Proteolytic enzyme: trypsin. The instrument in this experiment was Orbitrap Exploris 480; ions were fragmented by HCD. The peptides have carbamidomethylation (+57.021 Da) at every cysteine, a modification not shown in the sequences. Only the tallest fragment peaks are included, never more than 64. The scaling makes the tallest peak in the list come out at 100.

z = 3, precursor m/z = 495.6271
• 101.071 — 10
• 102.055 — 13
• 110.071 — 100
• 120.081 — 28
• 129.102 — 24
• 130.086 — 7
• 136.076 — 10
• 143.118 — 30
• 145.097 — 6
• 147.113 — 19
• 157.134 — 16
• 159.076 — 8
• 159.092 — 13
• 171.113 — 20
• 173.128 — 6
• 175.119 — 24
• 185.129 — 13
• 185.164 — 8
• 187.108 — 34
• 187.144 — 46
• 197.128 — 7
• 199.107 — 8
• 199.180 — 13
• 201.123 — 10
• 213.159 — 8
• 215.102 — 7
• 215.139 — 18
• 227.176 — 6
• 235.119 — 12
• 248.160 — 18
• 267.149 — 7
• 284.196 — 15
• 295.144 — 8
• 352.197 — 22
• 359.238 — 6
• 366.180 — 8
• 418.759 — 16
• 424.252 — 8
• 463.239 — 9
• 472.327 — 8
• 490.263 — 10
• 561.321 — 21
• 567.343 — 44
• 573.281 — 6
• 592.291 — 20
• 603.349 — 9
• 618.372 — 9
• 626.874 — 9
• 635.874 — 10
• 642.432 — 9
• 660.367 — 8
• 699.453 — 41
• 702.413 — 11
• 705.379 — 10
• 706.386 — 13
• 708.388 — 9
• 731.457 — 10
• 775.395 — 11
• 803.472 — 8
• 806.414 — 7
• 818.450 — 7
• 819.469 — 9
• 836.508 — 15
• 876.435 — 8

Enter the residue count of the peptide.
It has 14 residues.

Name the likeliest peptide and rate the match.
TLHPTVHGGLLAIR [very high]

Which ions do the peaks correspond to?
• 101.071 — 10 [unassigned]
• 102.055 — 13 [unassigned]
• 110.071 — 100 [imm H]
• 120.081 — 28 [unassigned]
• 129.102 — 24 [unassigned]
• 130.086 — 7 [unassigned]
• 136.076 — 10 [unassigned]
• 143.118 — 30 [GL-CO internal]
• 145.097 — 6 [unassigned]
• 147.113 — 19 [unassigned]
• 157.134 — 16 [LA-CO internal]
• 159.076 — 8 [unassigned]
• 159.092 — 13 [unassigned]
• 171.113 — 20 [GL internal]
• 173.128 — 6 [TV-CO internal]
• 175.119 — 24 [y1]
• 185.129 — 13 [LA internal]
• 185.164 — 8 [unassigned]
• 187.108 — 34 [unassigned]
• 187.144 — 46 [a2]
• 197.128 — 7 [b2-H2O]
• 199.107 — 8 [PT internal]
• 199.180 — 13 [LL-CO internal]
• 201.123 — 10 [TV internal]
• 213.159 — 8 [unassigned]
• 215.102 — 7 [unassigned]
• 215.139 — 18 [b2]
• 227.176 — 6 [LL internal]
• 235.119 — 12 [HP internal]
• 248.160 — 18 [unassigned]
• 267.149 — 7 [unassigned]
• 284.196 — 15 [GLL internal]
• 295.144 — 8 [unassigned]
• 352.197 — 22 [b3]
• 359.238 — 6 [y3]
• 366.180 — 8 [unassigned]
• 418.759 — 16 [y8++]
• 424.252 — 8 [y12+++]
• 463.239 — 9 [unassigned]
• 472.327 — 8 [y4]
• 490.263 — 10 [unassigned]
• 561.321 — 21 [unassigned]
• 567.343 — 44 [y11++]
• 573.281 — 6 [unassigned]
• 592.291 — 20 [unassigned]
• 603.349 — 9 [unassigned]
• 618.372 — 9 [unassigned]
• 626.874 — 9 [unassigned]
• 635.874 — 10 [y12++]
• 642.432 — 9 [y6]
• 660.367 — 8 [unassigned]
• 699.453 — 41 [y7]
• 702.413 — 11 [unassigned]
• 705.379 — 10 [unassigned]
• 706.386 — 13 [unassigned]
• 708.388 — 9 [unassigned]
• 731.457 — 10 [unassigned]
• 775.395 — 11 [unassigned]
• 803.472 — 8 [unassigned]
• 806.414 — 7 [unassigned]
• 818.450 — 7 [unassigned]
• 819.469 — 9 [unassigned]
• 836.508 — 15 [y8]
• 876.435 — 8 [unassigned]